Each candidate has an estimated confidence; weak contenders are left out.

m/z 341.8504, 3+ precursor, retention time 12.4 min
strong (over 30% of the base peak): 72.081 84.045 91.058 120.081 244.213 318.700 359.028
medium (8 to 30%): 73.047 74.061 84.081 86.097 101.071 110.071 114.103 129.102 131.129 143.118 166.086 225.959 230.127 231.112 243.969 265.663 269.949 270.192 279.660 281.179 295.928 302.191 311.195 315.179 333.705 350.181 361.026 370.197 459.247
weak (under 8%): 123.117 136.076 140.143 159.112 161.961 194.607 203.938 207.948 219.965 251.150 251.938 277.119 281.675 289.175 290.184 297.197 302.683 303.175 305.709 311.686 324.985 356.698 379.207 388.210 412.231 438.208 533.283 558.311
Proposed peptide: HLHAVATQF
Match confidence: 0.99
Calculated mass: 1022.5298 Da; Precursor error: -0.4 ppm; Matched intensity: 37%; Bond coverage: 6 of 8; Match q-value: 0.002; Organism: Homo sapiens
Marked peaks: immonium V at 72.081 | immonium T at 74.061 | immonium Q-NH3 at 84.045 | immonium L/I at 86.097 | immonium Q at 101.071 | immonium H at 110.071 | immonium F at 120.081 | y1 at 166.086 | b3++ at 194.607 | b4++ at 230.127 | b2 at 251.150 | y2-NH3 at 277.119 | b5++ at 279.660 | b6++ at 315.179 | b7-H2O++ at 356.698 | b3-H2O at 370.197 | int(HAVA) at 379.207 | b3 at 388.210 | b4 at 459.247 | b5 at 558.311

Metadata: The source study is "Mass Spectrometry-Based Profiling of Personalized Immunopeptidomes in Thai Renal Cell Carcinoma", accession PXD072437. This one is from Homo sapiens. Experimental condition: material: kidney tumour tissue; clinical group: renal cell carcinoma; extract: HLA class I immunopeptides (W6/32 immunoprecipitation); fraction: 1. Peptides analyzed as is, no protease digest. For these measurements the instrument was Q Exactive HF.